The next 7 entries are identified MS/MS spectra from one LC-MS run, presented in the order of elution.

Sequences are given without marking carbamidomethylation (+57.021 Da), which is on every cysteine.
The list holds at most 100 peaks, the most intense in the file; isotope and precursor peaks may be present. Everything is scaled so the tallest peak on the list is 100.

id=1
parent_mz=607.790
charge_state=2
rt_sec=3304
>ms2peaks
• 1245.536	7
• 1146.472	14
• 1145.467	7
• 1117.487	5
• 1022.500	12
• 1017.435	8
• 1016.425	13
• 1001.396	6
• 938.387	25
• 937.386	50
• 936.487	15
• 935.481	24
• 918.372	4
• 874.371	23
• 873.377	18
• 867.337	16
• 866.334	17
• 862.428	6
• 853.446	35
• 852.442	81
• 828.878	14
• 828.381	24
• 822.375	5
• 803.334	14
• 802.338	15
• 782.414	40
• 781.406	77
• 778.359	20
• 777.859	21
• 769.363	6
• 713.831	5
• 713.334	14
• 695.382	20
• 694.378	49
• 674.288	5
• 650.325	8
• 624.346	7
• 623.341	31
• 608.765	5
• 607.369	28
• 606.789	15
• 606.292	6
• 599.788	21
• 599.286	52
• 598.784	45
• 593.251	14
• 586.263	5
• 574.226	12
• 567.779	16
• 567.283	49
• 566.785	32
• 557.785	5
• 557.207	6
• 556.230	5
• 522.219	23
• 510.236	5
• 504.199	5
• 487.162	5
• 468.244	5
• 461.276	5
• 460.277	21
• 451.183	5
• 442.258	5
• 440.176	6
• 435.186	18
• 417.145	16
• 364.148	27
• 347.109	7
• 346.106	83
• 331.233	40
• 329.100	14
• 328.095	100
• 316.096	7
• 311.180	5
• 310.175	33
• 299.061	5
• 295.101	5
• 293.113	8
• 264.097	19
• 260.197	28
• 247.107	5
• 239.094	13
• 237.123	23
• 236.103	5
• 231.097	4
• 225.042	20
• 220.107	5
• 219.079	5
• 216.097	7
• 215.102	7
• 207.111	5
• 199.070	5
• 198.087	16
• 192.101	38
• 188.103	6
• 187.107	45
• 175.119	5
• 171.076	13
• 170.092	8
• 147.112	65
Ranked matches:
#1 QSM[+15.9949]ASAYEAIK (near certain)
Explained intensity: 48%
Protein's organism: Bdellovibrio bacteriovorus
Ions assigned: {"147.112": "y1", "188.103": "a2", "198.087": "b2-H2O", "199.070": "b2-NH3", "216.097": "b2", "219.079": "int M[+15.9949]A", "260.197": "y2", "293.113": "int YE", "331.233": "y3", "346.106": "b3-NH3", "347.109": "b3-NH3 M+1", "364.148": "int AYE", "417.145": "b4-NH3", "435.186": "int AYEA", "451.183": "int SAYE", "460.277": "y4", "574.226": "b6-H2O", "598.784": "precursor-H2O^2", "599.286": "precursor-H2O^2 M+1", "599.788": "precursor-H2O^2 M+2", "623.341": "y5", "624.346": "y5 M+1", "694.378": "y6", "695.382": "y6 M+1", "781.406": "y7", "782.414": "y7 M+1", "852.442": "y8", "853.446": "y8 M+1", "866.334": "b8-H2O", "867.337": "b8-H2O M+1", "935.481": "y9-CH4SO", "936.487": "y9-CH4SO M+1"}

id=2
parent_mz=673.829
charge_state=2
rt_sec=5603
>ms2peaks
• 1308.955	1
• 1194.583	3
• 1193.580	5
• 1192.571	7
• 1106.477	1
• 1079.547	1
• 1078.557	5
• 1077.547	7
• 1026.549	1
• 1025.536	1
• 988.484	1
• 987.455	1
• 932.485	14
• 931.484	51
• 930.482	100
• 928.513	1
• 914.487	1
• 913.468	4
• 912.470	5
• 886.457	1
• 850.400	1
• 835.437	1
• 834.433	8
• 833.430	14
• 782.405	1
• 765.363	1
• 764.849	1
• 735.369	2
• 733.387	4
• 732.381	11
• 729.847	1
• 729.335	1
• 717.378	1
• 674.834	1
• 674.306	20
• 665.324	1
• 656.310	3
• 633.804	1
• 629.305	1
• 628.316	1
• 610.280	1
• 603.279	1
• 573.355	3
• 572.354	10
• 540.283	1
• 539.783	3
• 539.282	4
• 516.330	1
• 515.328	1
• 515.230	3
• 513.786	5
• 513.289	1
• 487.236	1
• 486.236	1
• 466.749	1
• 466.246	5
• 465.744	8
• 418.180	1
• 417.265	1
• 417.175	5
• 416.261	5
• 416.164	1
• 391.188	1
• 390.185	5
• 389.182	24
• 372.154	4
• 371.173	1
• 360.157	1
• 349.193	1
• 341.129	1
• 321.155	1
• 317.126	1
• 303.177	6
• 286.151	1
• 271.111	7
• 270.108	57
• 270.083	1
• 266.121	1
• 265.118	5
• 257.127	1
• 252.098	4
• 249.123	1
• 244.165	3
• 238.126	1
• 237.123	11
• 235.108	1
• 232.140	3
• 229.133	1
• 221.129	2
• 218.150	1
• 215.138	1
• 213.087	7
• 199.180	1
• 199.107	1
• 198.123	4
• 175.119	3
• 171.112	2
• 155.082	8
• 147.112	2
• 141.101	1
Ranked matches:
#1 GPDFPTCGVIAGR (near certain)
Explained intensity: 80%
Protein's organism: Bdellovibrio bacteriovorus
Ions assigned: {"155.082": "b2", "171.112": "int PT-CO", "175.119": "y1", "199.107": "int PT", "213.087": "int PD", "232.140": "y2", "252.098": "b3-H2O", "270.108": "b3", "271.111": "b3 M+1", "286.151": "y3-NH3", "303.177": "y3", "317.126": "int CGV", "360.157": "int PDF", "389.182": "a4", "390.185": "a4 M+1", "391.188": "a4 M+2", "416.261": "y4", "417.175": "b4", "417.265": "y4 M+1", "418.180": "b4 M+1", "465.744": "y9^2", "466.246": "y9^2 M+1", "466.749": "y9^2 M+2", "515.230": "int PTCGV", "515.328": "y5", "539.282": "y10^2", "539.783": "y10^2 M+1", "540.283": "y10^2 M+2", "572.354": "y6", "573.355": "y6 M+1", "628.316": "int PTCGVI", "732.381": "y7", "733.387": "y7 M+1", "833.430": "y8", "834.433": "y8 M+1", "835.437": "y8 M+2", "912.470": "y9-H2O", "913.468": "y9-H2O M+1", "930.482": "y9", "931.484": "y9 M+1", "932.485": "y9 M+2", "1077.547": "y10", "1078.557": "y10 M+1", "1192.571": "y11", "1193.580": "y11 M+1", "1194.583": "y11 M+2"}

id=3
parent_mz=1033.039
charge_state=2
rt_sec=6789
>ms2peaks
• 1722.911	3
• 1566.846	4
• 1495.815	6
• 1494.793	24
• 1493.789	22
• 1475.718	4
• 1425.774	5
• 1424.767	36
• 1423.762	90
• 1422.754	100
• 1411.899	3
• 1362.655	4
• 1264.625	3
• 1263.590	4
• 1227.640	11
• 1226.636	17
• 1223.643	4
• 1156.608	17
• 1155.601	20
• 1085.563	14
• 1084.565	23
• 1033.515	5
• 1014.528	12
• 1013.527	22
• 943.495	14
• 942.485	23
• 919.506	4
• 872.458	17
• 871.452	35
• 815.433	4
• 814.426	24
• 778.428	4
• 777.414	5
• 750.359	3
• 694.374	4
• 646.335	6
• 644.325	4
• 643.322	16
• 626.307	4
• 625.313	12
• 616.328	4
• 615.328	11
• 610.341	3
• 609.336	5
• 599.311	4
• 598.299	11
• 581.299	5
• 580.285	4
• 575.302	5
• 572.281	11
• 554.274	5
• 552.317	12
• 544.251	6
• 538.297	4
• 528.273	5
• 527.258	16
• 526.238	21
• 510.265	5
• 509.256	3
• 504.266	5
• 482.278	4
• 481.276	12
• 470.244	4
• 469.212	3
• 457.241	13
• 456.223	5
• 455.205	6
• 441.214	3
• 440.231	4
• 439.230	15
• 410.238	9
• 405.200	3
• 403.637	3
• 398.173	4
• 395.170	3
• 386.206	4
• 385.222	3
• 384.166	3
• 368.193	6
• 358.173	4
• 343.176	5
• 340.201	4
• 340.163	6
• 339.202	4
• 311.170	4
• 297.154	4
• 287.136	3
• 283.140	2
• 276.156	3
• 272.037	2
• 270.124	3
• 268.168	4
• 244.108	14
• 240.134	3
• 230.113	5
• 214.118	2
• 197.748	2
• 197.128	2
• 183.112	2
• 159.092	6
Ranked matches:
#1 WGVSAAAPVAAAAAGPAAAVEEK (near certain)
Explained intensity: 72%
Protein's organism: Bdellovibrio bacteriovorus
Ions assigned: {"159.092": "imm. W", "197.128": "int PV", "214.118": "int AAA", "230.113": "int SAA", "240.134": "int AAP", "244.108": "b2", "268.168": "int APV", "276.156": "y2", "297.154": "int AAGP", "311.170": "int AAAP", "339.202": "int AAPV", "343.176": "b3", "405.200": "y3", "410.238": "int PVAAA", "481.276": "int PVAAAA", "482.278": "int PVAAAA M+1", "504.266": "y4", "554.274": "b6-H2O", "572.281": "b6", "575.302": "y5", "615.328": "a7", "616.328": "a7 M+1", "625.313": "b7-H2O", "643.322": "b7", "644.325": "b7 M+1", "646.335": "y6", "814.426": "y8", "815.433": "y8 M+1", "871.452": "y9", "872.458": "y9 M+1", "942.485": "y10", "943.495": "y10 M+1", "1013.527": "y11", "1014.528": "y11 M+1", "1084.565": "y12", "1085.563": "y12 M+1", "1155.601": "y13", "1156.608": "y13 M+1", "1226.636": "y14", "1227.640": "y14 M+1", "1422.754": "y16", "1423.762": "y16 M+1", "1424.767": "y16 M+2", "1425.774": "y16 M+3", "1493.789": "y17", "1494.793": "y17 M+1", "1722.911": "y20"}

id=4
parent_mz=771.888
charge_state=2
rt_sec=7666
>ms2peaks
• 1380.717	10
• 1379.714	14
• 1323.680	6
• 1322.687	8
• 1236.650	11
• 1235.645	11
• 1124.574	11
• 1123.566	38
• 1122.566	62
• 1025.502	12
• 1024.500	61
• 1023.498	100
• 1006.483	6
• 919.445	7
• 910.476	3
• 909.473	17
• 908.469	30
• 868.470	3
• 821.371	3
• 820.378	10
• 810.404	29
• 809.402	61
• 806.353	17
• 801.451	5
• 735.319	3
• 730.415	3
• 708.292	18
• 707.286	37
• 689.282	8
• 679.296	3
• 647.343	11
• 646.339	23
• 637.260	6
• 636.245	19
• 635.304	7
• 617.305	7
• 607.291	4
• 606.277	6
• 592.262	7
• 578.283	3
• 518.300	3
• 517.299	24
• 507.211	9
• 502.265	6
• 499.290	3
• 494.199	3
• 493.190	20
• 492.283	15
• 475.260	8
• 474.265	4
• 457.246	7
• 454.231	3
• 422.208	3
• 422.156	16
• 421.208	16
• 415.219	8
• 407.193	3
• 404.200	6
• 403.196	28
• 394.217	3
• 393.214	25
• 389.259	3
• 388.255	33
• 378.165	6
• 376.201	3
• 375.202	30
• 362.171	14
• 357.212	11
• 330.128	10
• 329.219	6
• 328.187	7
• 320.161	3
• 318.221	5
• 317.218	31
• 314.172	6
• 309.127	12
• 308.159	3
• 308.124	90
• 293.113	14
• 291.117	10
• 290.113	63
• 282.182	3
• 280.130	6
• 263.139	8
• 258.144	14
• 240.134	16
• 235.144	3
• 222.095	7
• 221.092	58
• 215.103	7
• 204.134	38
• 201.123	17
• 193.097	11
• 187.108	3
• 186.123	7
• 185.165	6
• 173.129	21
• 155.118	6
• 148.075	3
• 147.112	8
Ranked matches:
#1 YGSLVDVYEEAIGK (near certain)
Explained intensity: 80%
Protein's organism: Bdellovibrio bacteriovorus
Ions assigned: {"147.112": "y1", "173.129": "int SL-CO", "186.123": "y2-H2O", "187.108": "y2-NH3", "193.097": "a2", "201.123": "int SL", "204.134": "y2", "215.103": "int VD", "221.092": "b2", "222.095": "b2 M+1", "235.144": "int VY-CO", "240.134": "int GSL-H2O", "258.144": "int GSL", "263.139": "int VY", "280.130": "a3", "290.113": "b3-H2O", "291.117": "b3-H2O M+1", "293.113": "int YE", "308.124": "b3", "309.127": "b3 M+1", "314.172": "int VDV", "317.218": "y3", "318.221": "y3 M+1", "328.187": "int LVD", "330.128": "int EEA", "357.212": "int GSLV", "378.165": "int DVY", "388.255": "y4", "389.259": "y4 M+1", "393.214": "a4", "394.217": "a4 M+1", "403.196": "b4-H2O", "404.200": "b4-H2O M+1", "415.219": "int SLVD", "421.208": "b4", "422.156": "int YEE", "422.208": "b4 M+1", "493.190": "int YEEA", "499.290": "y5-H2O", "502.265": "b5-H2O", "507.211": "int DVYE", "517.299": "y5", "518.300": "y5 M+1", "635.304": "b6", "646.339": "y6", "647.343": "y6 M+1", "809.402": "y7", "810.404": "y7 M+1", "908.469": "y8", "909.473": "y8 M+1", "910.476": "y8 M+2", "1023.498": "y9", "1024.500": "y9 M+1", "1025.502": "y9 M+2", "1122.566": "y10", "1123.566": "y10 M+1", "1124.574": "y10 M+2", "1235.645": "y11", "1236.650": "y11 M+1", "1322.687": "y12", "1323.680": "y12 M+1", "1379.714": "y13", "1380.717": "y13 M+1"}

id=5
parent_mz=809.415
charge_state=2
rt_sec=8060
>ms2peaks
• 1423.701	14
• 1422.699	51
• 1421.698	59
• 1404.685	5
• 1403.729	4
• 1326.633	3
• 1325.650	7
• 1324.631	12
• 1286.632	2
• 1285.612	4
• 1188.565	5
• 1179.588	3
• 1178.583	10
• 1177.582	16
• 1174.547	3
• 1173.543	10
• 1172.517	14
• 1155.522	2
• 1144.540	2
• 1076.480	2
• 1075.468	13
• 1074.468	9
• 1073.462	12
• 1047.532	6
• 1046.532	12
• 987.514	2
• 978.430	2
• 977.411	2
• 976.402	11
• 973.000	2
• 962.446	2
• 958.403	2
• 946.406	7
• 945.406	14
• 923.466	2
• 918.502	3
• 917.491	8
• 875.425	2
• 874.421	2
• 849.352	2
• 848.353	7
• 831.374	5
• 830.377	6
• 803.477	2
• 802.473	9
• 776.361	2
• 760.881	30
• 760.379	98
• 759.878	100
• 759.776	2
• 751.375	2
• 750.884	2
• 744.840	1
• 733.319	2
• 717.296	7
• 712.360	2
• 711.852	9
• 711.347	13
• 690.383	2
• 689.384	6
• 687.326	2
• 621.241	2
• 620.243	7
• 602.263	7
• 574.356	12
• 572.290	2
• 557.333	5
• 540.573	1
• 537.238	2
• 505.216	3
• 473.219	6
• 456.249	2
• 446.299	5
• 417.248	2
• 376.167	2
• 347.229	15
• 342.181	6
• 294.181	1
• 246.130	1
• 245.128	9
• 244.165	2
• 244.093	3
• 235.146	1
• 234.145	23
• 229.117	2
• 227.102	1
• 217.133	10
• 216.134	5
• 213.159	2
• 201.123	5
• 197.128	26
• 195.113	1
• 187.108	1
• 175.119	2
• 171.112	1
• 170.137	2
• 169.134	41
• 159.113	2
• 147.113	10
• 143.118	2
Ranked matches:
#1 VPPFMEDLDQVLSK (near certain)
Explained intensity: 79%
Protein's organism: Bdellovibrio bacteriovorus
Ions assigned: {"147.113": "y1", "169.134": "a2", "170.137": "a2 M+1", "195.113": "int PP", "197.128": "b2", "201.123": "int LS", "213.159": "int VL", "216.134": "y2-H2O", "217.133": "int PF-CO", "229.117": "int DL", "234.145": "y2", "235.146": "y2 M+1", "244.093": "int DQ", "245.128": "int PF", "246.130": "int PF M+1", "294.181": "b3", "342.181": "int PPF", "347.229": "y3", "376.167": "int PFM", "446.299": "y4", "456.249": "int LDQV", "473.219": "int PPFM", "557.333": "y5-NH3", "572.290": "b5", "574.356": "y5", "602.263": "int PPFME", "689.384": "y6", "690.383": "y6 M+1", "711.347": "y12^2", "711.852": "y12^2 M+1", "717.296": "int PPFMED", "733.319": "int PFMEDL", "750.884": "y13-H2O^2", "751.375": "y13-NH3^2", "759.878": "y13^2", "760.379": "y13^2 M+1", "760.881": "y13^2 M+2", "802.473": "y7", "803.477": "y7 M+1", "917.491": "y8", "918.502": "y8 M+1", "1046.532": "y9", "1047.532": "y9 M+1", "1144.540": "a10", "1172.517": "b10", "1177.582": "y10", "1178.583": "y10 M+1", "1179.588": "y10 M+2", "1324.631": "y11", "1404.685": "y12-NH3", "1421.698": "y12", "1422.699": "y12 M+1", "1423.701": "y12 M+2"}

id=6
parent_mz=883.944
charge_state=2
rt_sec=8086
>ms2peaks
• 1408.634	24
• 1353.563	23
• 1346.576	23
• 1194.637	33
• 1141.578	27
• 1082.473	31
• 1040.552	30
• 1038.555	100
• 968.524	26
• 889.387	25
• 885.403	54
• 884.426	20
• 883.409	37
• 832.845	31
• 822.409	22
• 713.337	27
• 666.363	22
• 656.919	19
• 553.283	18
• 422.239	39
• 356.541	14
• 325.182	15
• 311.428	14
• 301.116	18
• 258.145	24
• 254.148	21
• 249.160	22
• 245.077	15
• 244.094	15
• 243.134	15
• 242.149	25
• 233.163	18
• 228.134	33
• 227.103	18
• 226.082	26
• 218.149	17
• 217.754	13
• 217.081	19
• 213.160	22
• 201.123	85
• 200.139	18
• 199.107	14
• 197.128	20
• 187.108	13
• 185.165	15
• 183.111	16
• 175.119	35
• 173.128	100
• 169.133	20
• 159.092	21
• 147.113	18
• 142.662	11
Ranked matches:
#1 SLENEGVAAMVLMFQK (very likely)
Explained intensity: 38%
Protein's organism: Bdellovibrio bacteriovorus
Ions assigned: {"147.113": "y1", "173.128": "a2", "183.111": "b2-H2O", "201.123": "b2", "228.134": "int GVA", "242.149": "int VAA", "258.145": "y2-NH3", "301.116": "int NEG", "422.239": "y3", "553.283": "y4", "666.363": "y5", "1038.555": "y9", "1194.637": "y11"}

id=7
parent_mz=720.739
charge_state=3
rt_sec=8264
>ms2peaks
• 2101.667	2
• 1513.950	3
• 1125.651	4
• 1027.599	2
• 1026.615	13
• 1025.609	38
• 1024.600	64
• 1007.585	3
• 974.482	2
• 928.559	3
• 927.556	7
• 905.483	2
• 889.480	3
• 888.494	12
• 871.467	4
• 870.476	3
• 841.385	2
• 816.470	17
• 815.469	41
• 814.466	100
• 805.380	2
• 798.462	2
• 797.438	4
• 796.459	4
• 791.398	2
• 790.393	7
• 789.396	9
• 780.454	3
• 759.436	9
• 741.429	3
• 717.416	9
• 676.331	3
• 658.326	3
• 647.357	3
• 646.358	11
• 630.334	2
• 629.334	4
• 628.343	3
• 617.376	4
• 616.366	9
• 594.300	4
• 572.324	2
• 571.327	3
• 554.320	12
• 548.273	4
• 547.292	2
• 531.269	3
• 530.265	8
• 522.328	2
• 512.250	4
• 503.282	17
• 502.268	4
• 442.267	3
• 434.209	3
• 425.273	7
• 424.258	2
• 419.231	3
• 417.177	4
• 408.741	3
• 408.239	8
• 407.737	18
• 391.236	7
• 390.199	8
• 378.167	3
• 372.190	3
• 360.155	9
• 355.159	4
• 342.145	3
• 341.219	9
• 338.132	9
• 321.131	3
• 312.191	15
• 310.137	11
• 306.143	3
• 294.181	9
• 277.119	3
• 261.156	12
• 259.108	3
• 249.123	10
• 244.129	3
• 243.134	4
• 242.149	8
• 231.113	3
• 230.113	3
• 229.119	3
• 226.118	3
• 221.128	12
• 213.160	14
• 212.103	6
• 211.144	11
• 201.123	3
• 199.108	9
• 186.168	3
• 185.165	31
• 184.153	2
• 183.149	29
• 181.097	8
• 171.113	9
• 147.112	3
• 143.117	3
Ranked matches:
#1 VIQTFGIEFTPLPTILENK (near certain)
Explained intensity: 84%
Protein's organism: Bdellovibrio bacteriovorus
Ions assigned: {"143.117": "int GI-CO", "147.112": "y1", "171.113": "int GI", "181.097": "int TP-H2O", "183.149": "int PL-CO", "184.153": "int PL-CO M+1", "185.165": "a2", "186.168": "a2 M+1", "199.108": "int TP", "211.144": "int PL", "212.103": "int QT-H2O", "213.160": "b2", "221.128": "int TF-CO", "230.113": "int QT", "231.113": "int TF-H2O", "242.149": "int IQ", "243.134": "int IE", "244.129": "y2-NH3", "249.123": "int TF", "259.108": "int EF-H2O", "261.156": "y2", "277.119": "int EF", "294.181": "int TPL-H2O", "306.143": "int TFG", "312.191": "int TPL", "341.219": "b3", "360.155": "int EFT-H2O", "372.190": "y3-H2O", "378.167": "int EFT", "390.199": "y3", "407.737": "y7^2", "408.239": "y7^2 M+1", "408.741": "y7^2 M+2", "419.231": "int TFGI", "424.258": "b4-H2O", "425.273": "int LPTI", "442.267": "b4", "503.282": "y4", "522.328": "int PLPTI", "554.320": "y10-H2O^2", "571.327": "b5-H2O", "616.366": "y5", "628.343": "b6-H2O", "629.334": "b6-NH3", "630.334": "b6-NH3 M+1", "646.358": "b6", "647.357": "b6 M+1", "717.416": "y6", "741.429": "b7-H2O", "759.436": "b7", "796.459": "y7-H2O", "797.438": "y7-NH3", "814.466": "y7", "815.469": "y7 M+1", "816.470": "y7 M+2", "870.476": "b8-H2O", "871.467": "b8-NH3", "888.494": "b8", "927.556": "y8", "928.559": "y8 M+1", "1007.585": "y9-NH3", "1024.600": "y9", "1025.609": "y9 M+1", "1026.615": "y9 M+2", "1125.651": "y10"}

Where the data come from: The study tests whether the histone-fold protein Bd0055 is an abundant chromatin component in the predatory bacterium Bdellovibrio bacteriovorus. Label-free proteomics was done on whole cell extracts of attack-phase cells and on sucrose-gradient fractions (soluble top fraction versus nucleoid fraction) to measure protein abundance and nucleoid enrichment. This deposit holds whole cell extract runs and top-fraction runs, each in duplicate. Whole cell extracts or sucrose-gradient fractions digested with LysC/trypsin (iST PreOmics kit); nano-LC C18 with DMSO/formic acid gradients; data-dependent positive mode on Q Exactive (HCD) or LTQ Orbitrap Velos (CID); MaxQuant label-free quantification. Experimental condition: organism: Bdellovibrio bacteriovorus; material: cells; extract: whole cell extract; method: Q Exactive, HCD, 120 min gradient. The proteins had been digested by trypsin. Fragmentation was carried out by HCD.